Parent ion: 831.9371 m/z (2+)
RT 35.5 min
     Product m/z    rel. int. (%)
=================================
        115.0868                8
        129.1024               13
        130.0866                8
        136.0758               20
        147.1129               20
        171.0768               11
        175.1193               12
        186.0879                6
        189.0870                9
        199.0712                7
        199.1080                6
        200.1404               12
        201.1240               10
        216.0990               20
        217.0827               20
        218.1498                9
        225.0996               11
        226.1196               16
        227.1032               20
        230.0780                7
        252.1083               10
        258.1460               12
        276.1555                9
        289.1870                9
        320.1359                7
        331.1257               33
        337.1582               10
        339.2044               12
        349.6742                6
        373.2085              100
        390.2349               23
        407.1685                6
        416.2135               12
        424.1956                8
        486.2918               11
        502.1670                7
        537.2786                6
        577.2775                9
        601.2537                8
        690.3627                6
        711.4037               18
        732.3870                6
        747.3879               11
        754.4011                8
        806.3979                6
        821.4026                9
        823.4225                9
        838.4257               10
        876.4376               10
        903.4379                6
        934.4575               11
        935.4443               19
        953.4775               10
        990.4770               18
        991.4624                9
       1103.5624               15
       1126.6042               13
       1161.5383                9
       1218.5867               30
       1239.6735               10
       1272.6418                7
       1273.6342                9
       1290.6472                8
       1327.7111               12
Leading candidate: QAHSLGLMNPQIPEK (99%)
PTMs: none
Chemical formula: C72H119N21O22S
Calculated monoisotopic mass: 1661.8559 Da
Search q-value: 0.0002
Order not shown by the fragments: Q1-A2, G6-M8, P10-Q11
Fragment matches: 129.1024 -> y1-H2O, 130.0866 -> y1-NH3, 147.1129 -> y1, 199.1080 -> internal PE-CO, 201.1240 -> internal SL, 225.0996 -> internal HS, 226.1196 -> internal PQ, 227.1032 -> internal PE, 258.1460 -> y2-H2O, 276.1555 -> y2, 320.1359 -> b3-NH3, 337.1582 -> b3, 339.2044 -> internal PQI, 373.2085 -> y3, 407.1685 -> b4-NH3, 424.1956 -> b4, 486.2918 -> y4, 537.2786 -> b5, 577.2775 -> b6-NH3, 690.3627 -> b7-NH3, 711.4037 -> y6, 732.3870 -> y13++, 821.4026 -> b8-NH3, 823.4225 -> parent-NH3++, 838.4257 -> b8, 934.4575 -> b9-H2O, 935.4443 -> b9-NH3, 1239.6735 -> y11, 1272.6418 -> b12-H2O, 1273.6342 -> b12-NH3
Looks chimeric with: TDNIDLNEEEVTAAK/2 at m/z 831.40, with 217.0827 -> b2, 218.1498 -> y2, 289.1870 -> y3, 331.1257 -> b3, 390.2349 -> y4, 747.3879 -> y7, 990.4770 -> y9, 1103.5624 -> y10, 1218.5867 -> y11

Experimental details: Proteins were digested with trypsin. Peptide fragmentation: HCD.